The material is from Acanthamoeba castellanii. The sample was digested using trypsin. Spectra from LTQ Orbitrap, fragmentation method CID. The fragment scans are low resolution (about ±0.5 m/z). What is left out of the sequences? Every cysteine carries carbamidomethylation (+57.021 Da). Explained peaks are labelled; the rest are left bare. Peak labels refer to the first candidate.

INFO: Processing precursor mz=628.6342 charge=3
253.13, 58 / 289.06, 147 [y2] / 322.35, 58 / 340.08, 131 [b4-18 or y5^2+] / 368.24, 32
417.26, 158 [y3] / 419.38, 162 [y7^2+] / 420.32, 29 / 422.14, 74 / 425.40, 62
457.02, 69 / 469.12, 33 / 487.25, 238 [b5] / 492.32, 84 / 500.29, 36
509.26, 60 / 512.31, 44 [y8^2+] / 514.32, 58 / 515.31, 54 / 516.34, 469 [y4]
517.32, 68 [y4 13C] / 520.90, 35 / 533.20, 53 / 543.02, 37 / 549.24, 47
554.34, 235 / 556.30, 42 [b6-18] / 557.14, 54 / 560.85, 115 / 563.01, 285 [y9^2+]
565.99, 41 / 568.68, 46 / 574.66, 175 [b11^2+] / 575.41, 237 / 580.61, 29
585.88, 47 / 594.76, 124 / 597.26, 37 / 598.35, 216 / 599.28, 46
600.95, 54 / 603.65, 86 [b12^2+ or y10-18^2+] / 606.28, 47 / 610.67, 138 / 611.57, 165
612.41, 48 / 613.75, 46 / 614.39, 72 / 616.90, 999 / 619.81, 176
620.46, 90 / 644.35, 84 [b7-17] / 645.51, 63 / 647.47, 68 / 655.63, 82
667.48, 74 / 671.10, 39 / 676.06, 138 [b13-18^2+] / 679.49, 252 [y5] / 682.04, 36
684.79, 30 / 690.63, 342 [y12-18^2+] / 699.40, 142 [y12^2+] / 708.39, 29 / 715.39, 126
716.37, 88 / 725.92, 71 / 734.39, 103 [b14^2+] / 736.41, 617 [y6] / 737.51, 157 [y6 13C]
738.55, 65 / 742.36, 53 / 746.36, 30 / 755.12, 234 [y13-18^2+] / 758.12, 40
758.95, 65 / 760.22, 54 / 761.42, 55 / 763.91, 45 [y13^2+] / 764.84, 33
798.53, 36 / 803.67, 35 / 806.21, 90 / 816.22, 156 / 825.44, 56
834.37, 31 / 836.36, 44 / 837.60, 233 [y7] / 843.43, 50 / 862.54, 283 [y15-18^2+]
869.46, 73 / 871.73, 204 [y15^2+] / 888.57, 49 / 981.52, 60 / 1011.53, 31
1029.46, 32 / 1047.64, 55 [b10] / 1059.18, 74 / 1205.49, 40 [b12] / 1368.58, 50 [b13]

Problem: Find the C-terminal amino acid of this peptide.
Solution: It is arginine (R).

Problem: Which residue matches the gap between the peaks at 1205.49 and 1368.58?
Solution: Taking the difference yields 163.09, in agreement with tyrosine (Y), residue mass 163.06.

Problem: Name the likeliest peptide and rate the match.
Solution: AANTESSVTWTGYVQNR
Confidence in the match: firm